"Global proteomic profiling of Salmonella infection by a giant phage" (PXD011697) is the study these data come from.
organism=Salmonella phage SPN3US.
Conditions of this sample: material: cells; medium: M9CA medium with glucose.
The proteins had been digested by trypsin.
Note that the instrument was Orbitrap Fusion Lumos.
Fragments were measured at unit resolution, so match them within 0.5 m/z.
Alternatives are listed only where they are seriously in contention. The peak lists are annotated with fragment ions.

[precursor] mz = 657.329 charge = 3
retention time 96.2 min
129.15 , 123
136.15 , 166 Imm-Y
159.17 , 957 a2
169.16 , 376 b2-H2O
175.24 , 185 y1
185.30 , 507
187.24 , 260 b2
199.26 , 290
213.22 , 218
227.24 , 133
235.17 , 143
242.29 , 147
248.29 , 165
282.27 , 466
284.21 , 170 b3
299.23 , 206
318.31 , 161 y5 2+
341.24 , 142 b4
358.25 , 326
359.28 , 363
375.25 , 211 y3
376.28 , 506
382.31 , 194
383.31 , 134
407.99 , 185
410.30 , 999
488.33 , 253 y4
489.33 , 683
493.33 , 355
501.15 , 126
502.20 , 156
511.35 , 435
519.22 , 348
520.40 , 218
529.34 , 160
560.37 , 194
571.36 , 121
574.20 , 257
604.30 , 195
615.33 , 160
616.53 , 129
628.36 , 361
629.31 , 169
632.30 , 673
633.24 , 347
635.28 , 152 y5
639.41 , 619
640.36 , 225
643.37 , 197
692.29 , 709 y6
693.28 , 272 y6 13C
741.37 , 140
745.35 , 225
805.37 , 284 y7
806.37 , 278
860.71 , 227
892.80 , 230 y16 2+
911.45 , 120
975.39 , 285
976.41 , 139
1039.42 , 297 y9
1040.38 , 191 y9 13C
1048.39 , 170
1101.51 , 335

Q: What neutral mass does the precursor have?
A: 1968.965 Da, calculated as (m/z − 1.00728) × 3.

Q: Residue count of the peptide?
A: 18 residues in total.

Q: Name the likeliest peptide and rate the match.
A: SVPGYSNIISM[Oxidation]IGM[Oxidation]LAER (confident, 99%)